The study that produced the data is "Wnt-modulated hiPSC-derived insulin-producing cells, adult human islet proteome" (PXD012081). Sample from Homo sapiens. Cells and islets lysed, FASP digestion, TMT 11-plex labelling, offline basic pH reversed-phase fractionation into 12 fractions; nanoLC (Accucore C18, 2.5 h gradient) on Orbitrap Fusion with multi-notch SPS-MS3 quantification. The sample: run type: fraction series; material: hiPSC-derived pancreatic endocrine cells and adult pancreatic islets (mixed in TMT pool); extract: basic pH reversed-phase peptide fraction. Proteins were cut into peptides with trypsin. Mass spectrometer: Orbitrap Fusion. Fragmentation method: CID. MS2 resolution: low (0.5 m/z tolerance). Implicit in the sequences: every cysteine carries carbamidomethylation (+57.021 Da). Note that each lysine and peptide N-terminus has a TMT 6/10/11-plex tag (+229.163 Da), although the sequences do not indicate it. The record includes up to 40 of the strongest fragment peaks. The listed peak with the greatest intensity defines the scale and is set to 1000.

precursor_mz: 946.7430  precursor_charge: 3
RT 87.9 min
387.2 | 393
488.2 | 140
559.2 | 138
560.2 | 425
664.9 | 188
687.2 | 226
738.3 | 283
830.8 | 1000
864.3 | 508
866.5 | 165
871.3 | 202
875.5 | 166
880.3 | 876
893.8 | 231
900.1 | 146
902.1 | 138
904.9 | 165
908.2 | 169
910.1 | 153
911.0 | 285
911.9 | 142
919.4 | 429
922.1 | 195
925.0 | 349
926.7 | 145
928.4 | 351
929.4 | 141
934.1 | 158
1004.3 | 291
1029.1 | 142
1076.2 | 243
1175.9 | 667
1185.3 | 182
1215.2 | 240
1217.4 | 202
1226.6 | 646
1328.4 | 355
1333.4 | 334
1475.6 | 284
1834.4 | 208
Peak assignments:
- 387.2: y3
- 488.2: y4
- 559.2: y5
- 560.2: y10²⁺
- 687.2: y6
- 864.3: b5
- 1004.3: y9
- 1076.2: b16²⁺
- 1175.9: b18²⁺ or y20²⁺
- 1185.3: b8
- 1217.4: b19-H2O²⁺
- 1226.6: b19²⁺
Plausible peptides:
#1 CVN[Deamidated]M[Oxidation]IGTYQCSCNPGYQATPDR | 0.60
#2 CVNM[Oxidation]IGTYQCSCN[Deamidated]PGYQATPDR | 0.05
#3 CVN[Deamidated]MIGTYQCSCNP[Oxidation]GYQATPDR | 0.05
Localization is not certain.